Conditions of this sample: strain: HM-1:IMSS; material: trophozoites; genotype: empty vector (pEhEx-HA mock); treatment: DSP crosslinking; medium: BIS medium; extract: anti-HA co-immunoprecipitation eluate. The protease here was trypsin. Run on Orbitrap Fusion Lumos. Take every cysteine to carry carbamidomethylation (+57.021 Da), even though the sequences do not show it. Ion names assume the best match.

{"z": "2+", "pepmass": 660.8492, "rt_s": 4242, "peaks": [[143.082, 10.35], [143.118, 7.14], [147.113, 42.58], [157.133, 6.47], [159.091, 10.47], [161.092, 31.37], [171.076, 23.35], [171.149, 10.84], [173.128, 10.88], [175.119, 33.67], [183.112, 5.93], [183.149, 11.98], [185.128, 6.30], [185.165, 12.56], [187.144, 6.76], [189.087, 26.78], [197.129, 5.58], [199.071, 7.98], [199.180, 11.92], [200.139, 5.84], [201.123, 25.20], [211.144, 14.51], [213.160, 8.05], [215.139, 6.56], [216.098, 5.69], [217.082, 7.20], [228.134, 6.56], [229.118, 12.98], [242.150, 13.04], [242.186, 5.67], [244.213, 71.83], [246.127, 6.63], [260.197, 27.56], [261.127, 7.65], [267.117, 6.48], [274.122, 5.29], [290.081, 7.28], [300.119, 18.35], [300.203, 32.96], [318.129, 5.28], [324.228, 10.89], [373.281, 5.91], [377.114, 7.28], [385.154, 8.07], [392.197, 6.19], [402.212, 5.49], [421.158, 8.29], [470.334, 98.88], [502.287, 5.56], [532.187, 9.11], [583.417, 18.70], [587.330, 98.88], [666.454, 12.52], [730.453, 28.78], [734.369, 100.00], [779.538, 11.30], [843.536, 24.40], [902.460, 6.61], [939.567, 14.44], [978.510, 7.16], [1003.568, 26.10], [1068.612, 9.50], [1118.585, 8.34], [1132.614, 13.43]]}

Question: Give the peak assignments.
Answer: y1 147.113 | a2 161.092 | b2-H2O 171.076 | b2 189.087 | y2-H2O 242.186 | y2 260.197 | b3-H2O 300.119 | b3 318.129 | internal-IPL 324.228 | y3 373.281 | internal-SEC 377.114 | internal-CLM[Oxidation] 421.158 | y4 470.334 | y8++ 502.287 | y5 583.417 | y6-CH4SO 666.454 | y6 730.453 | y7-CH4SO 779.538 | y7 843.536 | y8-CH4SO 939.567 | y8 1003.568 | y9-CH4SO 1068.612 | y9 1132.614

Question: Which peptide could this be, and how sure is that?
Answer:
1. TSECLM[Oxidation]IPLLK (0.99)

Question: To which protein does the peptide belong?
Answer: Signal recognition particle subunit SRP68 (EHI_146790, C4MB34), residues 80 to 90 (shared; other genes: 1).

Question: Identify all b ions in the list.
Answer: b2 and b3.